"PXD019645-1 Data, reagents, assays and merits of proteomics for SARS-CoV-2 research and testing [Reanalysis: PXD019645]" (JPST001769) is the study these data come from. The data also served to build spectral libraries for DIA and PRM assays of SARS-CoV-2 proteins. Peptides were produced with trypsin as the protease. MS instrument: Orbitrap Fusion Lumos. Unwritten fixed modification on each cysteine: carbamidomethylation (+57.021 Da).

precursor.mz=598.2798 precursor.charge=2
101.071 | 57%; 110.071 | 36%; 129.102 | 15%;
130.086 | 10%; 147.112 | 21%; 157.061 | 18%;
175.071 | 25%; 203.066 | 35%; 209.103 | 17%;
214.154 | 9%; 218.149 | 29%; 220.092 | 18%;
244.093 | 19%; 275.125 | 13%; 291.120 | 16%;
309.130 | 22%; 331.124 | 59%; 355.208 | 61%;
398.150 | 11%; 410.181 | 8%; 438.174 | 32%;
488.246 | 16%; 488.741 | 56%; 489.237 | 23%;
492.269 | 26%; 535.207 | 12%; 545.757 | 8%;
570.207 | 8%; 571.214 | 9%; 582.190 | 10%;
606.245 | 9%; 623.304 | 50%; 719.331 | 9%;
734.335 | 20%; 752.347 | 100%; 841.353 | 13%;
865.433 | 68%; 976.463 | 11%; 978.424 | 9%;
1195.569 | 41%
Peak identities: y1 +K = 147.112, y2 +A = 218.149, y3 +H = 355.208, y4 +H = 492.269, y5 +M = 623.304, y6 +E = 752.347, y7 +L = 865.433, b2 +SD = 203.066, b3 +Q = 331.124, b7 = 841.353, y1-18 = 129.102, y1-17 = 130.086, y6-18 = 734.335, y8-17 = 976.463, y8-18^2+ = 488.246, y8-17^2+ = 488.741, y9-18^2+ = 545.757, a2 = 175.071, HA internal = 209.103, DQ internal = 244.093, HH internal = 275.125, EMH internal = 398.150, EMHH internal = 535.207, Imm-Q = 101.071, Imm-H = 110.071
Best match: SDQLEMHHAK
Estimated confidence: firm, 99%
Formula: C49H78N16O17S
Calculated monoisotopic mass: 1194.5452 Da
Precursor error: -0.1 ppm
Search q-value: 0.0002
Residues the ladder does not order: S1-D2